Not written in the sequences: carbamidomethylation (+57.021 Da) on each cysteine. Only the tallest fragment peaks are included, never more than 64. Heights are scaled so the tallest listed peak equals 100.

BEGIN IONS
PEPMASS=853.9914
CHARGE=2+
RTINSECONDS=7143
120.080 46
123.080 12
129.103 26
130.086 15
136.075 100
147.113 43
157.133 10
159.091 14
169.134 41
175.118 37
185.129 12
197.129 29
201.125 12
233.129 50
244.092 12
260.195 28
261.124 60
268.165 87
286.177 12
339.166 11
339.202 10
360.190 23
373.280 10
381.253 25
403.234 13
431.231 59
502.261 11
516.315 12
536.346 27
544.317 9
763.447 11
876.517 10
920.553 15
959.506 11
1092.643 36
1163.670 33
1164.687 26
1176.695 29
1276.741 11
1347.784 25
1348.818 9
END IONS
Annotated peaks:
m/z 129.103: y1-H2O
m/z 130.086: y1-NH3
m/z 136.075: imm(Y)
m/z 147.113: y1
m/z 157.133: int AI-CO
m/z 169.134: int PV-CO
m/z 185.129: int AI
m/z 197.129: int PV
m/z 233.129: a2
m/z 244.092: int AGD
m/z 260.195: y2
m/z 261.124: b2
m/z 268.165: int PVA
m/z 286.177: int IAT
m/z 360.190: b3
m/z 373.280: y3
m/z 381.253: int PVAI
m/z 403.234: a4
m/z 431.231: b4
m/z 536.346: y4
m/z 544.317: b5
m/z 763.447: y15-H2O^2
m/z 920.553: y8
m/z 1092.643: y10
m/z 1163.670: y11
m/z 1276.741: y12
m/z 1347.784: y13
Matches:
1) YPVAIATAGDLVYLLK [0.99]
Elemental formula: C82H131N17O22
Theoretical neutral mass: 1705.9655 Da
Share of listed intensity explained: 77%
Bonds covered: 10 of 15
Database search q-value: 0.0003
Organism: Rattus norvegicus

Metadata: The biological material was derived from Rattus norvegicus. Experimental condition: material: neonatal cardiomyocyte and sympathetic neuron co-culture cells; treatment: co-culture with sympathetic stellate neurons. For digestion, trypsin was used. Acquired on Q Exactive.